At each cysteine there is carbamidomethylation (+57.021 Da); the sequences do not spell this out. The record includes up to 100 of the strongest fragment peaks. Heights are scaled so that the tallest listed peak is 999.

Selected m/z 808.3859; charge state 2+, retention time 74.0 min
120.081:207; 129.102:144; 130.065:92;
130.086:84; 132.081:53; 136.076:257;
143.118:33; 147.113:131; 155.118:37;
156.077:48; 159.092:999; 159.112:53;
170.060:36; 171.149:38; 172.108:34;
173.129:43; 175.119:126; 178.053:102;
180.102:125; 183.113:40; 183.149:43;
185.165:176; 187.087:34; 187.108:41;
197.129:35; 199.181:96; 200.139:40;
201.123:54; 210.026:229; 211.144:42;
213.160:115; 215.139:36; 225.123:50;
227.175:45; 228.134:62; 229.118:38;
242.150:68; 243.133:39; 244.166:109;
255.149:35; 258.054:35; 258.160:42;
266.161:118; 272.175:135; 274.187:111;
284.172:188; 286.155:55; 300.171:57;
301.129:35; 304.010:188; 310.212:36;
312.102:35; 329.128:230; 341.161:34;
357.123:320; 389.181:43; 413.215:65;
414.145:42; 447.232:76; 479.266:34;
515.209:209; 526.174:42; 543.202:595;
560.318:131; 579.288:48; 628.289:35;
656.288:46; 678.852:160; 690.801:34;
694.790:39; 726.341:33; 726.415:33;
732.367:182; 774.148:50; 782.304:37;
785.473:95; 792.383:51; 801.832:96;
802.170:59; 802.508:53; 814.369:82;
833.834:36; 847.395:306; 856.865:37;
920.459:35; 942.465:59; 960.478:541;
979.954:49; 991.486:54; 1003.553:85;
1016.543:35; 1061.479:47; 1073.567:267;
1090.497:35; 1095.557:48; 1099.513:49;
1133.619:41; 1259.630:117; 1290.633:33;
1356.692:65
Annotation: 147.113 (y1 +K) | 284.172 (y2 +H) | 447.232 (y3 +Y) | 560.318 (y4 +L) | 732.367 (y6 +GD) | 847.395 (y7 +D) | 960.478 (y8 +L) | 1073.567 (y9 +I) | 1259.630 (y10 +W) | 258.054 (b2 +CN[Ammonia-loss]) | 357.123 (b3 +V) | 543.202 (b4 +W) | 656.288 (b5 +I) | 129.102 (y1-18) | 130.086 (y1-17) | 266.161 (y2-18) | 942.465 (y8-18) | 526.174 (b4-17) | 329.128 (a3) | 515.209 (a4) | 628.289 (a5) | 199.181 (int IL-28) | 201.123 (int LD-28) | 227.175 (int IL) | 229.118 (int LD) | 258.160 (int VW-28) | 272.175 (int WI-28) | 286.155 (int VW) | 300.171 (int WI) | 301.129 (int YH) | 136.076 (immonium Y) | 159.092 (immonium W)
Peptide call: CN[Ammonia-loss]VWILDGDLYHK
ID confidence: 75%
Precursor neutral mass: 1614.757 Da

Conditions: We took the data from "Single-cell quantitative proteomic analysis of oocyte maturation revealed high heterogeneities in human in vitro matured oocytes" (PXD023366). Sample origin: Homo sapiens. Conditions of this sample: material: oocyte (single cell); time: metaphase II; treatment: in vitro maturation. The peptides come from proteins digested with trypsin. Fragment spectra were generated by HCD and measured on Q Exactive HF.